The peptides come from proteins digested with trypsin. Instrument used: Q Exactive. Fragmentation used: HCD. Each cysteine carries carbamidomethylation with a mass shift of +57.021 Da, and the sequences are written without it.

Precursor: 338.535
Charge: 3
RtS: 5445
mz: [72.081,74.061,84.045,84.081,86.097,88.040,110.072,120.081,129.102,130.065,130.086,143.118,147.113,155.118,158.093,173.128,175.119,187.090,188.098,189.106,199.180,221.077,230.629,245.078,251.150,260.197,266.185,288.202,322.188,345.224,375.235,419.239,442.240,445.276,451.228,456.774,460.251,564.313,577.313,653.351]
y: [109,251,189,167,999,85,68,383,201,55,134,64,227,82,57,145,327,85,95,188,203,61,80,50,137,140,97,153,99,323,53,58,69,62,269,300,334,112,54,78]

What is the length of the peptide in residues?
Residue count: 9.

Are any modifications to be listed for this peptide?
The answer is no.

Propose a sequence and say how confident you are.
TGRPWGVLK
Assignment confidence: confident, 99%

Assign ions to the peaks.
147.113 = y1 +K, 74.061 = y1++, 260.197 = y2 +L, 456.774 = y8++, 158.093 = b3++ +TGR, 129.102 = y1-H2O, 130.086 = y1-NH3, 72.081 = Imm-V, 84.081 = Imm-K-NH3, 86.097 = Imm-L/I

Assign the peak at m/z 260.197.
m/z 260.197: y2, the last 2 residues (LK), charge 1+.

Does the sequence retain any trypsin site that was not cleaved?
Missed cleavages: none.

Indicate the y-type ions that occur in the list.
y1, y2 and y8.